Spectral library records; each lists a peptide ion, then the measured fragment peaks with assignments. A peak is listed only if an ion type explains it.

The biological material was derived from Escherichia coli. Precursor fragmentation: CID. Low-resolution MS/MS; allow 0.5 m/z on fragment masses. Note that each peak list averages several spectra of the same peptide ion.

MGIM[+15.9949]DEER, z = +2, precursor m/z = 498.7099
189.2   0.234 (b_2)
302.1   0.208 (b_3)
304.3   0.549 (y_2)
348.1   0.083 (y_5^2)
433.2   0.595 (y_3)
434.2   0.173 (y_3 isotope)
449.2   0.173 (b_4)
548.2   0.720 (y_4)
549.3   0.259 (y_4 isotope)
564.3   0.298 (b_5)
693.2   0.234 (b_6)
695.2   1.000 (y_5)
696.2   0.390 (y_5 isotope)
808.4   0.180 (y_6)
865.4   0.676 (y_7)
Confidence in the match: 99%